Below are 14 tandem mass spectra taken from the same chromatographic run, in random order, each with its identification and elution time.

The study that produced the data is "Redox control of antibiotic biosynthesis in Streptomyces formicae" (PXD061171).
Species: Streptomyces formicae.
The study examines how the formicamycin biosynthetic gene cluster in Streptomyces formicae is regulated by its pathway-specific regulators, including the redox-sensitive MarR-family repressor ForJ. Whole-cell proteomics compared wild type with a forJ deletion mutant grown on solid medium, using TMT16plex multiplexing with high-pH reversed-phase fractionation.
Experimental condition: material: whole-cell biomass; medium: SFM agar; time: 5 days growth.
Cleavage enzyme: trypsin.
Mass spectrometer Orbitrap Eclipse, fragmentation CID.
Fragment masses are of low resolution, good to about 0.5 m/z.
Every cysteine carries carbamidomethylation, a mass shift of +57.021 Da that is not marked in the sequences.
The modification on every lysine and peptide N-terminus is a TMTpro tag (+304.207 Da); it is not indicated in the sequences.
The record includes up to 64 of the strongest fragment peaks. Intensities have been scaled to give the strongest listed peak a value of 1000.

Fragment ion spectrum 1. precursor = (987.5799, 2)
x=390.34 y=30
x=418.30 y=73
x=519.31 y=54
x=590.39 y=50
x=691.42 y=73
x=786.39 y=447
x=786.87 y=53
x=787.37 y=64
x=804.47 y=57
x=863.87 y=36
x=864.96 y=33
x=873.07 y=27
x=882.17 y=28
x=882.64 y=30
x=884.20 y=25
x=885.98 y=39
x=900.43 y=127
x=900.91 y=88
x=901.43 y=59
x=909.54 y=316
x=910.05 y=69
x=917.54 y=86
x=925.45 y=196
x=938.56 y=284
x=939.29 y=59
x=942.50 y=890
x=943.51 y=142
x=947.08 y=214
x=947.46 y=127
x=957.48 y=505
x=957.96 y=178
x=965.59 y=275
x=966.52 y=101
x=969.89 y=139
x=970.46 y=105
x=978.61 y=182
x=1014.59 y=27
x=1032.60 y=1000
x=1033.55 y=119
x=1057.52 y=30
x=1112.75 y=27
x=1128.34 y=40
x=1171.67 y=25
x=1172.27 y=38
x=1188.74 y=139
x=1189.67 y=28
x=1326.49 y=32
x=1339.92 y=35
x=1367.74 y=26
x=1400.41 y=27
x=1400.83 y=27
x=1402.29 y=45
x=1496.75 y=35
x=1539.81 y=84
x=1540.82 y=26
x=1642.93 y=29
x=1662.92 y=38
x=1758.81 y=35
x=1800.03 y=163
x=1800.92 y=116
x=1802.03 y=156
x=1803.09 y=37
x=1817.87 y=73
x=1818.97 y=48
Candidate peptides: {"LTATLLDRPAMLGAAR": "almost certain"}
Peak annotations:
1032.60: b7
942.50: y9
786.39: y8
925.45: y9-NH3
978.61: precursor-H2O++
1800.03: b15
943.51: y9 M+1
1188.74: b8
1033.55: b7 M+1
1800.92: b15 M+1
917.54: b6
1539.81: y15-NH3
691.42: b4
418.30: b1
804.47: b5
519.31: b2
590.39: b3
1057.52: y10
390.34: a1
1189.67: b8 M+1
1014.59: b7-H2O
1540.82: y15-NH3 M+1
1367.74: y13-NH3
1171.67: b8-NH3
Retention time: 79.6 min

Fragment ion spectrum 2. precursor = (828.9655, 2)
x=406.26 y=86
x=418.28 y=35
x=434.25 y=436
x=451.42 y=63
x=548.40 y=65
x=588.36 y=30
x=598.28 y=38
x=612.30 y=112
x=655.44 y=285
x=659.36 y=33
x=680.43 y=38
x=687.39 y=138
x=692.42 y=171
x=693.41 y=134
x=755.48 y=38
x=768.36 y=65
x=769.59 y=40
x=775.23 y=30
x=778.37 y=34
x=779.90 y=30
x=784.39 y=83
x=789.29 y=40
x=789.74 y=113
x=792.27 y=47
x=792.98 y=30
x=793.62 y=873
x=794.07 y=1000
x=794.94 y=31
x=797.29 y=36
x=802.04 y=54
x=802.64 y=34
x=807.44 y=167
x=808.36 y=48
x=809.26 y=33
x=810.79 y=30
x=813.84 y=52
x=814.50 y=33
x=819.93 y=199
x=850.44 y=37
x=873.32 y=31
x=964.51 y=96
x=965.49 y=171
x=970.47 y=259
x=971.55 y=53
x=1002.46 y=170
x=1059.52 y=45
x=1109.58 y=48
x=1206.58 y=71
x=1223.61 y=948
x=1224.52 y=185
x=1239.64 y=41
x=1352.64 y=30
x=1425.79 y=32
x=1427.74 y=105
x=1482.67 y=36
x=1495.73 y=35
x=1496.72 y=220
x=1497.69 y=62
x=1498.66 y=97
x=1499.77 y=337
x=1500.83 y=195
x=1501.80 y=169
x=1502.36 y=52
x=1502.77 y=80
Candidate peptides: {"EPGVWEGFK": "almost certain"}
Peak annotations:
1223.61: y8
434.25: b1
655.44: y3
970.47: y5
819.93: precursor-H2O++
1224.52: y8 M+1
1002.46: b6
687.39: b4
612.30: y8++
406.26: a1
784.39: y4
971.55: y5 M+1
1109.58: y7-NH3
1059.52: b7
598.28: y2
659.36: a4
873.32: b5
588.36: b3
Retention time: 77.2 min

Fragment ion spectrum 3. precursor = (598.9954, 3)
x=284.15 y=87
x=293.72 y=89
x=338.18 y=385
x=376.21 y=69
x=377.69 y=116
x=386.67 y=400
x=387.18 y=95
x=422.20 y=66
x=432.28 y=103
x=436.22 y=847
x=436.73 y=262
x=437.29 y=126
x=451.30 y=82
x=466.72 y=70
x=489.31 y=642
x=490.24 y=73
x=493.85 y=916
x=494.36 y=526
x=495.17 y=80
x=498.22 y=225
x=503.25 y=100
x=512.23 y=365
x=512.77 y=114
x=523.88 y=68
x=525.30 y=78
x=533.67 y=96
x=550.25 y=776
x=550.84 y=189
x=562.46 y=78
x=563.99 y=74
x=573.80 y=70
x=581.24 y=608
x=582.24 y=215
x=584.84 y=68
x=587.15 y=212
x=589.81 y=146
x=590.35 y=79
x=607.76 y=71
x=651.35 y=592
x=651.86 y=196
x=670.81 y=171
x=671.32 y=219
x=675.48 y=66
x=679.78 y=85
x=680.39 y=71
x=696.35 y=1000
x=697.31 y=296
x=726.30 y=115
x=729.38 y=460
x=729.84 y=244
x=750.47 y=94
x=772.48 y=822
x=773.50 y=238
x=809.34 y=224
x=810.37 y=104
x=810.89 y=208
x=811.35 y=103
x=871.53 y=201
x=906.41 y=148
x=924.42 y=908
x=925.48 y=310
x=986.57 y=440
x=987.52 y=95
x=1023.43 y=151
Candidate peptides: {"ALPWVDLDSGVYR": "almost certain"}
Peak annotations:
696.35: y6
493.85: b6++
924.42: y8
772.48: b4
550.25: b7++
489.31: b2
581.24: y5
651.35: b9++
494.36: y4
729.38: b11++
986.57: b6
338.18: y2
512.23: y9++
925.48: y8 M+1
697.31: y6 M+1
773.50: b4 M+1
809.34: y7
582.24: y5 M+1
810.89: b12++
871.53: b5
670.81: b10-H2O++
1023.43: y9
906.41: y8-H2O
437.29: y3
810.37: y7 M+1
503.25: y9-H2O++
987.52: b6 M+1
679.78: b10++
495.17: y4 M+1
490.24: b2 M+1
607.76: b8++
376.21: b1
Retention time: 92.9 min

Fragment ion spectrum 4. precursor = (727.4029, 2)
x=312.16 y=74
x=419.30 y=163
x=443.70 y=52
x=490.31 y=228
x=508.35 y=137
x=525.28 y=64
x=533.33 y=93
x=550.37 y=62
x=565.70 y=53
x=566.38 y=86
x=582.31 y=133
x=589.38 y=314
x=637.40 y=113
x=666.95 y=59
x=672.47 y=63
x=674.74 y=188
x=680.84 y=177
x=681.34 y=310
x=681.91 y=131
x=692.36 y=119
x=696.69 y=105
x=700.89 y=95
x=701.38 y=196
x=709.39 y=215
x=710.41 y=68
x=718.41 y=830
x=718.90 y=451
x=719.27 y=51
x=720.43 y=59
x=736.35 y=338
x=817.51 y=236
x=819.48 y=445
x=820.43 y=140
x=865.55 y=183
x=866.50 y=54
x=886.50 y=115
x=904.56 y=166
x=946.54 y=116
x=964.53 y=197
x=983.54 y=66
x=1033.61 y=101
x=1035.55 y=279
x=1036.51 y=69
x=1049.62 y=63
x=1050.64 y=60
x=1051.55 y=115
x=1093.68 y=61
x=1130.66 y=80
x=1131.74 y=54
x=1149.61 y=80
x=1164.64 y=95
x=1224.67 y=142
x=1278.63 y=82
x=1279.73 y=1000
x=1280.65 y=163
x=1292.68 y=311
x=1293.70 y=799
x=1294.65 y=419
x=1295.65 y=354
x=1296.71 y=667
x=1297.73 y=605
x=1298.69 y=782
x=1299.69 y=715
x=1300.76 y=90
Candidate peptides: {"NAVEVSFLDR": "almost certain"}
Peak annotations:
1279.73: b9
736.35: y6
589.38: b3
1035.55: y9
817.51: b5
490.31: b2
964.53: y8
701.38: b4-NH3
865.55: y7
904.56: b6
419.30: b1
1280.65: b9 M+1
946.54: y8-H2O
1051.55: b7
886.50: b6-H2O
637.40: y5
1033.61: b7-H2O
1164.64: b8
533.33: y4-NH3
1036.51: y9 M+1
550.37: y4
866.50: y7 M+1
Retention time: 73.8 min

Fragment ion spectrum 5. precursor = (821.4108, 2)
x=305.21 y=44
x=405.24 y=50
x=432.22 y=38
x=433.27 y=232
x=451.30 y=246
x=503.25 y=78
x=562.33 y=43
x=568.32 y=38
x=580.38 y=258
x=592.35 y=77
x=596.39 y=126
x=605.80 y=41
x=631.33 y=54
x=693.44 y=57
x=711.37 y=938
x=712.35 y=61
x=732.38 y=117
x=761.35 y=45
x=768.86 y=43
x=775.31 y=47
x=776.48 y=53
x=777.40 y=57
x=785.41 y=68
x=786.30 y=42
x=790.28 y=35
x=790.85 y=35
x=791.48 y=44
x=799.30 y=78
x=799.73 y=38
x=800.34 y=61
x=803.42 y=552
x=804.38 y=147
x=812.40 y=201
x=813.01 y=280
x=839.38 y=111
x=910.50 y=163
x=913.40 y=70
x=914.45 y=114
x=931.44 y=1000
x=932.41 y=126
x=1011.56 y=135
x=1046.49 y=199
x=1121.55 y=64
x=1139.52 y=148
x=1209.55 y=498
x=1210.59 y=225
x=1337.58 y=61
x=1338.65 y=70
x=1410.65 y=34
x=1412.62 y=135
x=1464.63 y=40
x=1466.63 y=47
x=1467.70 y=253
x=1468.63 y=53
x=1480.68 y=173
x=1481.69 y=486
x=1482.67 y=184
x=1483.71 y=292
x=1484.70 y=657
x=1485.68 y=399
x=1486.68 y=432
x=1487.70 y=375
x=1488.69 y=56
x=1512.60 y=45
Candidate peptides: {"QYDQATQAQER": "almost certain"}
Peak annotations:
931.44: y8
711.37: b3
803.42: y7
1209.55: y10
1467.70: b10
433.27: b1
812.40: precursor-H2O++
1046.49: y9
910.50: b5
1139.52: b7
804.38: y7 M+1
1011.56: b6
932.41: y8 M+1
596.39: b2
732.38: y6
914.45: y8-NH3
839.38: b4
503.25: y4
1338.65: b9
913.40: y8-H2O
785.41: y7-H2O
1121.55: b7-H2O
712.35: b3 M+1
693.44: b3-H2O
631.33: y5
1468.63: b10 M+1
405.24: a1
432.22: y3
568.32: a2
Retention time: 35.3 min

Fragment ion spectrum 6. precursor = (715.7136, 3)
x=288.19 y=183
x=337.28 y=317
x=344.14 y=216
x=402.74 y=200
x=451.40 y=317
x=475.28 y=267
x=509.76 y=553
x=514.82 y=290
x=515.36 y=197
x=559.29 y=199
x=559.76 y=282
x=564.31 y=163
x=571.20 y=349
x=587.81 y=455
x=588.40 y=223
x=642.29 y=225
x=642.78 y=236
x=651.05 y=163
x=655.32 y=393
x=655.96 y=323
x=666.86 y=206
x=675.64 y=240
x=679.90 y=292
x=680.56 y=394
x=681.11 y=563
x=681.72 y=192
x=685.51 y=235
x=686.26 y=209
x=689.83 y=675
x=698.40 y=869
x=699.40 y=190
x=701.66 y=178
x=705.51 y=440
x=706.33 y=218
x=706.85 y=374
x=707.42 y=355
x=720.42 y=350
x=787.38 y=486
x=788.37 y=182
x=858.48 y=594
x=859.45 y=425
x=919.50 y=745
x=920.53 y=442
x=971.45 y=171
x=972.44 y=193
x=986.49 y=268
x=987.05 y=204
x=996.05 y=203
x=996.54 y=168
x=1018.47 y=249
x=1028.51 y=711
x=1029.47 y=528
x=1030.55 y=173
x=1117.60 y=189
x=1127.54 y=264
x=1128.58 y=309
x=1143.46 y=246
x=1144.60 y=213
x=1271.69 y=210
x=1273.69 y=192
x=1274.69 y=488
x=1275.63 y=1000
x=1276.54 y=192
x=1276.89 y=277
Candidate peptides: {"GITEVDVVGLATDHCVR": "almost certain"}
Peak annotations:
919.50: b6
1028.51: y9
858.48: y7
1029.47: y9 M+1
787.38: y6
587.81: b9++
920.53: b6 M+1
705.51: b4
571.20: y4
679.90: b11++
514.82: y9++
986.49: b16++
475.28: b2
1127.54: y10
1018.47: b7
706.33: b4 M+1
686.26: y5
559.29: b8++
1117.60: b8
788.37: y6 M+1
971.45: y8
564.31: y10++
Retention time: 77.6 min

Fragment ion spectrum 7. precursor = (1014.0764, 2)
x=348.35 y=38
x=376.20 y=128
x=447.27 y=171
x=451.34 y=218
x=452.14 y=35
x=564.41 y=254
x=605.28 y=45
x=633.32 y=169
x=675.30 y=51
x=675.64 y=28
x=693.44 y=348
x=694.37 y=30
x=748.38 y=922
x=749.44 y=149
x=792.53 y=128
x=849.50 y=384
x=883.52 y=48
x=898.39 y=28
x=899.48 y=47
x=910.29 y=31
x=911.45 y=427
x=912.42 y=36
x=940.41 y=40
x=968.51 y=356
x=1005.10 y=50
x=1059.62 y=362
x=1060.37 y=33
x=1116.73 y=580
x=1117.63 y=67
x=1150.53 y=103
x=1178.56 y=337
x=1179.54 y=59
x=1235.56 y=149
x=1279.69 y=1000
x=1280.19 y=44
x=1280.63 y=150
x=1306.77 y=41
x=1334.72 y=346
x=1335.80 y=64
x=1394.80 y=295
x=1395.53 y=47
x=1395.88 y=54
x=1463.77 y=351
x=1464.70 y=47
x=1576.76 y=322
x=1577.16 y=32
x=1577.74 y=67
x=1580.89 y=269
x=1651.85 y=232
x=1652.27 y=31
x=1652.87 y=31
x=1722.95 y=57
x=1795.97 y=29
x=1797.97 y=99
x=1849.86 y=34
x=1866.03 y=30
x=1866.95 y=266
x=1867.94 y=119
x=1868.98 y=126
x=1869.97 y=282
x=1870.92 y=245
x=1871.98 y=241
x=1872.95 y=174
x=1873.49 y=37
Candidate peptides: {"AAWDYGPLGVELK": "almost certain"}
Peak annotations:
1279.69: y9
748.38: b4
1116.73: y8
911.45: b5
849.50: y5
1059.62: y7
968.51: b6
1463.77: b11
693.44: y3
1334.72: b10
1178.56: b8
1576.76: b12
1394.80: y10
1580.89: y11
564.41: y2
1651.85: y12
451.34: y1
447.27: b2
633.32: b3
749.44: b4 M+1
1235.56: b9
792.53: y4
376.20: b1
1150.53: a8
1117.63: y8 M+1
1335.80: b10 M+1
1179.54: b8 M+1
1005.10: precursor-H2O++
883.52: a5
1464.70: b11 M+1
605.28: a3
1306.77: a10
940.41: a6
348.35: a1
912.42: b5 M+1
452.14: y1 M+1
694.37: y3 M+1
Retention time: 92.9 min

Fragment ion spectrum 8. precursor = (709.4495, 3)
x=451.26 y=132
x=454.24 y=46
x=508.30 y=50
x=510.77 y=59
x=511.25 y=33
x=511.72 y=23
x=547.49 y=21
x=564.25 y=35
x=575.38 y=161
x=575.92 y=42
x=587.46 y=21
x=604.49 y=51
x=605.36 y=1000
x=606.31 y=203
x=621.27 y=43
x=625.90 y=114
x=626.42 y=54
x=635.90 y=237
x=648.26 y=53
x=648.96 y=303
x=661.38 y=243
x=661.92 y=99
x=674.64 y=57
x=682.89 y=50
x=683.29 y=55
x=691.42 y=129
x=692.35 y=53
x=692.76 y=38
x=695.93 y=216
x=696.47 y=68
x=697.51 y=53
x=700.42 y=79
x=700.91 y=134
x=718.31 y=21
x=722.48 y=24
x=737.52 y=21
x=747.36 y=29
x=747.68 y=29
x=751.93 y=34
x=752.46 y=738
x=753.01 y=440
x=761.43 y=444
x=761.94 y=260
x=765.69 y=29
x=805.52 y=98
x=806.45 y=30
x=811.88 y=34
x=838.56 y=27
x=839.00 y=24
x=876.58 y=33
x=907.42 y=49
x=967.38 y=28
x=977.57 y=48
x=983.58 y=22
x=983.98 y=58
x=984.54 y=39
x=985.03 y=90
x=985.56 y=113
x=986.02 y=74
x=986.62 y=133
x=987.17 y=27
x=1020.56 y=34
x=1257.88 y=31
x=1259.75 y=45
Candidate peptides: {"KGLLETASLPGK": "almost certain"}
Peak annotations:
605.36: y3
752.46: b9-H2O++
761.43: b9++
661.38: b7++
606.31: y3 M+1
575.38: b5++
451.26: y1
625.90: b6++
805.52: y5
700.42: y4-H2O
508.30: y2
977.57: y7
1020.56: b4
876.58: y6
806.45: y5 M+1
838.56: b11++
737.52: b1
718.31: y4
Retention time: 70.3 min

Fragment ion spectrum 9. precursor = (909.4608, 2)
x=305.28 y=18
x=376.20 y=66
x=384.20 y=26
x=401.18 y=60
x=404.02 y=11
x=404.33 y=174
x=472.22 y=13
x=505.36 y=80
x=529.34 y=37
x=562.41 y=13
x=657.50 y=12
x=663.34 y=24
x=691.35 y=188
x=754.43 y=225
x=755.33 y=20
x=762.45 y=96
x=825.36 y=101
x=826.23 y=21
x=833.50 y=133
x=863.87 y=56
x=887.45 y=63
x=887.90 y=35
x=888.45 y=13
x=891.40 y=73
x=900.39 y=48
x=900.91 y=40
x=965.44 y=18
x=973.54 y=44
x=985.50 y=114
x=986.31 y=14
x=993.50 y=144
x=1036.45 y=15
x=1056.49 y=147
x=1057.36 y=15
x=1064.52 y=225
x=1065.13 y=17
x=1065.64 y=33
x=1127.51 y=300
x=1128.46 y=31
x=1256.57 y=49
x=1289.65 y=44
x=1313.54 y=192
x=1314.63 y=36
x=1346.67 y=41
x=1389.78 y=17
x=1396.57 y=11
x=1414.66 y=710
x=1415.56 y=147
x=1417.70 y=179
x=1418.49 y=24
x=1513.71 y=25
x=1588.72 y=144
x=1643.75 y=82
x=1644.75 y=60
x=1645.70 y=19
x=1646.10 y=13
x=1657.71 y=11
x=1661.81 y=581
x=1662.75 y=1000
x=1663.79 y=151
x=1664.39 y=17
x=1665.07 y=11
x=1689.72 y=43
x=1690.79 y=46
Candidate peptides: {"VTGEAACAPQGAPER": "almost certain"}
Peak annotations:
1414.66: y14
1127.51: y11
1064.52: b8
754.43: y7
1313.54: y13
691.35: b4
1417.70: b12
404.33: b1
1056.49: y10
1415.56: y14 M+1
993.50: b7
833.50: b6
985.50: y9
825.36: y8
762.45: b5
1643.75: b14
505.36: b2
376.20: a1
1644.75: b14 M+1
401.18: y3
1256.57: y12
900.39: precursor-H2O++
1289.65: b10
1346.67: b11
529.34: y5
1314.63: y13 M+1
1128.46: y11 M+1
384.20: y3-NH3
663.34: a4
826.23: y8 M+1
755.33: y7 M+1
1057.36: y10 M+1
986.31: y9 M+1
472.22: y4
Retention time: 42.8 min

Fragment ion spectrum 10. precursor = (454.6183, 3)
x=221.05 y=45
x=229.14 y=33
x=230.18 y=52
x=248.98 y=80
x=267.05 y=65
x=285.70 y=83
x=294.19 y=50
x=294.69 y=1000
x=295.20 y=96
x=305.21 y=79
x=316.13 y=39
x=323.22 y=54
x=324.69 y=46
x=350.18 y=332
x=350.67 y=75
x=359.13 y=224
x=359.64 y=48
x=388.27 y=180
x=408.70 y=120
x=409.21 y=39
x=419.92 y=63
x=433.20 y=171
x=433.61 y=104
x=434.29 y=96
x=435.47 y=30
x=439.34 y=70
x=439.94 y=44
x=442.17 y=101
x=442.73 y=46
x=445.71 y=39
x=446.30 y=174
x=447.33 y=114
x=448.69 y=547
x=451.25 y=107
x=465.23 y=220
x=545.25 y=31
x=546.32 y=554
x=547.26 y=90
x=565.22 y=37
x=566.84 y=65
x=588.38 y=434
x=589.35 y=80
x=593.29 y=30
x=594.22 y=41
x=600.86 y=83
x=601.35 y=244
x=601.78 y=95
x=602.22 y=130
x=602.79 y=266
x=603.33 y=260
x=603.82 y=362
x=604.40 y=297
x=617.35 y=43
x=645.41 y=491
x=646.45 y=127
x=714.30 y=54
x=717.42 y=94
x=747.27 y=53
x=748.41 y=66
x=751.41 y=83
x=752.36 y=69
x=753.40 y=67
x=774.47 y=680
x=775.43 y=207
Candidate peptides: {"AAVVEHK": "almost certain"}
Peak annotations:
294.69: y2++
774.47: b5
546.32: b3
448.69: precursor-H2O+++
645.41: b4
588.38: y2
775.43: b5 M+1
646.45: b4 M+1
408.70: y4++
451.25: y1
717.42: y3
547.26: b3 M+1
589.35: y2 M+1
323.22: b4++
Retention time: 44.3 min

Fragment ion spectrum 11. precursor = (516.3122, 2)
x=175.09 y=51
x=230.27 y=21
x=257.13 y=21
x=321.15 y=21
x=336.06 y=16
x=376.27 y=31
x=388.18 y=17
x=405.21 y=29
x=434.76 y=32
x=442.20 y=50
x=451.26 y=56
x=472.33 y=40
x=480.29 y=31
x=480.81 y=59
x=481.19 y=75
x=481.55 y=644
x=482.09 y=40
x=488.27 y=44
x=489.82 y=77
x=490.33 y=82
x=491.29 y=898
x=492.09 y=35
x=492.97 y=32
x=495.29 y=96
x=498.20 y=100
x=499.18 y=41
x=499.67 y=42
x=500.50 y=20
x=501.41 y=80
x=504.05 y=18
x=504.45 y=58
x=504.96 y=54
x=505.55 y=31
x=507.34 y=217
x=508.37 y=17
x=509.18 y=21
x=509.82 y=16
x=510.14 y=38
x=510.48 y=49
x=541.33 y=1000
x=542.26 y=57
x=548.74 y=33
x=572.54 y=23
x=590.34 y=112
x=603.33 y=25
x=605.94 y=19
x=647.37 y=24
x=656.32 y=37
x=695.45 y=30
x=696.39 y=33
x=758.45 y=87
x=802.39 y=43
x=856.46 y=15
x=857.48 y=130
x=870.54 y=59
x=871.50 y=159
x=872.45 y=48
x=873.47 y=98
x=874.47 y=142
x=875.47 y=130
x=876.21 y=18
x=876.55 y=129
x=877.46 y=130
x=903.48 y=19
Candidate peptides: {"ADVPAVR": "almost certain"}
Peak annotations:
541.33: y5
491.29: b2
507.34: precursor-H2O++
857.48: b6
590.34: b3
758.45: b5
542.26: y5 M+1
175.09: y1
442.20: y4
656.32: y6
376.27: b1
257.13: y2-NH3
Retention time: 46.9 min

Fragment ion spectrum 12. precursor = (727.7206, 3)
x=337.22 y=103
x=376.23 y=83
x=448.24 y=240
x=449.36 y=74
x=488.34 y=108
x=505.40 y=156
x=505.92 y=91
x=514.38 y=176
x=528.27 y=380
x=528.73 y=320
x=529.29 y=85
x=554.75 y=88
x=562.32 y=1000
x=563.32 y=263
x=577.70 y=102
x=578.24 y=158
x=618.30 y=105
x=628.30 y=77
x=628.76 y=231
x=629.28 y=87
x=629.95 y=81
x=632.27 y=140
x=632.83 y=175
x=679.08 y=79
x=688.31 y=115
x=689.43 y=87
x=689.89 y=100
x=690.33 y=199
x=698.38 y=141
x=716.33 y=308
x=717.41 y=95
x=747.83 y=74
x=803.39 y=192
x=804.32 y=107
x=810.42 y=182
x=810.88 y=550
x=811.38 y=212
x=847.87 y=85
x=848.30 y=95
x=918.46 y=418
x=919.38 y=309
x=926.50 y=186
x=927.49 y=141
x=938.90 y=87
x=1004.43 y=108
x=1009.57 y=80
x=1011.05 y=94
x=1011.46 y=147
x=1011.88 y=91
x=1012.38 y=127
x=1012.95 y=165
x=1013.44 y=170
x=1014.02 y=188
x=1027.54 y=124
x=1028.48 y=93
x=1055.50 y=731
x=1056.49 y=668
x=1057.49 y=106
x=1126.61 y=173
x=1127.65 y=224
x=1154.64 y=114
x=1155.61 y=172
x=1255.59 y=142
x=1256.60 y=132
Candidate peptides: {"AGEPGPITVHDDAESLIR": "almost certain"}
Peak annotations:
562.32: b3
1055.50: y9
810.88: y15++
918.46: y8
528.27: y9++
919.38: y8 M+1
716.33: b5
563.32: b3 M+1
628.76: y11++
690.33: b11++
803.39: y7
926.50: b7
632.83: b10++
1126.61: b9
1255.59: y11
927.49: b7 M+1
698.38: b5-H2O
1256.60: y11 M+1
1027.54: b8
688.31: y6
1154.64: y10
488.34: y4
804.32: y7 M+1
717.41: b5 M+1
1028.48: b8 M+1
554.75: b9-H2O++
847.87: b14++
376.23: b1
1009.57: b8-H2O
747.83: b12++
Retention time: 65.2 min

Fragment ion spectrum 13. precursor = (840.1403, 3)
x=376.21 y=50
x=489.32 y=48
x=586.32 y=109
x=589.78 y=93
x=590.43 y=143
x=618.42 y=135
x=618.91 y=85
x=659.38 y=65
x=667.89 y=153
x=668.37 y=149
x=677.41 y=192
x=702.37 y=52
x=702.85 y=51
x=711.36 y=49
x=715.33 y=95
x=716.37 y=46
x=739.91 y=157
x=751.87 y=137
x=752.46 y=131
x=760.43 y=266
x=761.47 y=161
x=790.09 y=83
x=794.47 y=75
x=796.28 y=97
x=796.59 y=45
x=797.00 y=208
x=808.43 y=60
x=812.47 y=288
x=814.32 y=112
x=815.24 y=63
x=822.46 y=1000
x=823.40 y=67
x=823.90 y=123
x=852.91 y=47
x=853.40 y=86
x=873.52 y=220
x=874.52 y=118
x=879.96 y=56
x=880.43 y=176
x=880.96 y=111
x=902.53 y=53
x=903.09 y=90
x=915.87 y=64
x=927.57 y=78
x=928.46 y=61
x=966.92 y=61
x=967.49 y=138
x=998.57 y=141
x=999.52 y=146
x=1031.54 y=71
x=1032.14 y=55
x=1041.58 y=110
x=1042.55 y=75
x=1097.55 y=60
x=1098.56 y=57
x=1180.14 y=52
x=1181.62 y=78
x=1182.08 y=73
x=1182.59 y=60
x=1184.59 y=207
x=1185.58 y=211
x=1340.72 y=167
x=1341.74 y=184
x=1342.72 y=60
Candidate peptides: {"AIAAELPAHGVSVALVEQPWR": "almost certain"}
Peak annotations:
760.43: b5
873.52: b6
1184.59: y10
677.41: y19+++
880.43: y16++
1340.72: y12
761.47: b5 M+1
667.89: b11++
998.57: y8
967.49: b17++
751.87: b13-H2O++
618.42: b10++
823.90: y15++
874.52: b6 M+1
814.32: y6
1041.58: b8
586.32: y4
715.33: y5
589.78: b9++
853.40: b15++
927.57: y7
1042.55: b8 M+1
815.24: y6 M+1
1097.55: y9
902.53: b16++
702.37: b12-H2O++
376.21: b1
711.36: b12++
489.32: b2
716.37: y5 M+1
796.59: b14++
Retention time: 87.4 min

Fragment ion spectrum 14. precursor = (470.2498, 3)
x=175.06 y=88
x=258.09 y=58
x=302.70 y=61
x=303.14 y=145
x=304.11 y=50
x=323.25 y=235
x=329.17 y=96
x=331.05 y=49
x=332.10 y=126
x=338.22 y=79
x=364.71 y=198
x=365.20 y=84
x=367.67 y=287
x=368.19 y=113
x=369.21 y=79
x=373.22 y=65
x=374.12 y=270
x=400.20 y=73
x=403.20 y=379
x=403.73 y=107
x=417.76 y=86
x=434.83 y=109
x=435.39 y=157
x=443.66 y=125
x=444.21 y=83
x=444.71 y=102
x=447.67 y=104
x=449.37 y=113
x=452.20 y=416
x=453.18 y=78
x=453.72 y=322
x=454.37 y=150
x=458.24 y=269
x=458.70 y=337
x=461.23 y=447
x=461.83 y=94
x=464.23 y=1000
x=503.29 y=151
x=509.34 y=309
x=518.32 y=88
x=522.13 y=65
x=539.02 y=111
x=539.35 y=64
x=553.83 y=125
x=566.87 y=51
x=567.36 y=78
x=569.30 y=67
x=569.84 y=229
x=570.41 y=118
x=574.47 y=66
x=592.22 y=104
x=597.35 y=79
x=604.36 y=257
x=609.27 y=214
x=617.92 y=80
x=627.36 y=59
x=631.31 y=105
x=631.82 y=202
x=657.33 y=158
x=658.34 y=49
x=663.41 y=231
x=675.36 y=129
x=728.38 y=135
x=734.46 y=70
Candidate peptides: {"DATAAATEAQR": "almost certain"}
Peak annotations:
464.23: precursor-H2O+++
403.20: b6++
453.72: b7++
509.34: b8-H2O++
367.67: b5++
374.12: y3 or y7++
604.36: y5
663.41: b4
503.29: y4
675.36: y6
553.83: b9++
175.06: y1
518.32: b8++
617.92: b10++
338.22: y6++
400.20: y8-H2O++
734.46: b5
302.70: y5++
Retention time: 35.4 min